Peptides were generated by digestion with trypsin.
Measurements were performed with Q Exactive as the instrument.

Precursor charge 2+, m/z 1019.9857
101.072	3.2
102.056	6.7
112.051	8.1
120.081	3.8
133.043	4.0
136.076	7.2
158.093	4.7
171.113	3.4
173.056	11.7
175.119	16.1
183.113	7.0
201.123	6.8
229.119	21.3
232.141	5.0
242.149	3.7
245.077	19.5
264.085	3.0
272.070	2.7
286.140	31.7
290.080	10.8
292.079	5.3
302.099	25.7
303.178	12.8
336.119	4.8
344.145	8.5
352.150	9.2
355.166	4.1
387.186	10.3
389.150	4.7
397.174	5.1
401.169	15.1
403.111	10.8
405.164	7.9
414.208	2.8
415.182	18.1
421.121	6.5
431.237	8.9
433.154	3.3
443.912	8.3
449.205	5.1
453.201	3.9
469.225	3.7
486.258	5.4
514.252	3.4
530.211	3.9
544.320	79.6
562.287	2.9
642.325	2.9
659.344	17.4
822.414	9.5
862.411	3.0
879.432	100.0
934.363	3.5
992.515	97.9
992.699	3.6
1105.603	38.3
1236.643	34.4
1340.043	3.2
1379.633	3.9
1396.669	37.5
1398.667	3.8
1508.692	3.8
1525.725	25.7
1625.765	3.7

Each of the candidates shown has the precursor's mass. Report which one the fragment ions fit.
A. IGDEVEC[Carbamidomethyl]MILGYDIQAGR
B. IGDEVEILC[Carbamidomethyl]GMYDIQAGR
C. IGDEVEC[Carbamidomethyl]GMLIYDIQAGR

Select A (IGDEVEC[Carbamidomethyl]MILGYDIQAGR). Matching b and y ions: 18 for A, 13 for B and 14 for C.

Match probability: 0.99
Labelled peaks: 101.072 imm(Q), 102.056 imm(E), 133.043 imm(C(cam)), 136.076 imm(Y), 158.093 y1-17, 171.113 b2, 173.056 GD internal, 175.119 y1, 201.123 EV-28 internal, 229.119 EV internal, 232.141 y2, 242.149 IQ internal, 245.077 DE internal, 264.085 C[Carbamidomethyl]M-28 internal, 272.070 EC[Carbamidomethyl]-18 internal, 286.140 b3, 290.080 EC[Carbamidomethyl] internal, 292.079 C[Carbamidomethyl]M internal, 302.099 GDE internal, 303.178 y3, 336.119 GYD internal, 344.145 DEV internal, 387.186 a4, 389.150 VEC[Carbamidomethyl] internal, 397.174 b4-18, 401.169 GDEV internal, 403.111 EC[Carbamidomethyl]M-18 internal, 405.164 C[Carbamidomethyl]MI internal, 414.208 y4-17, 415.182 b4, 421.121 EC[Carbamidomethyl]M internal, 431.237 y4, 449.205 LGYD internal, 486.258 a5, 514.252 b5, 544.320 y5, 642.325 y6-17, 659.344 y6, 822.414 y7, 862.411 y8-17, 879.432 y8, 934.363 b8, 992.515 y9, 1105.603 y10, 1236.643 y11, 1396.669 y12, 1508.692 y13-17, 1525.725 y13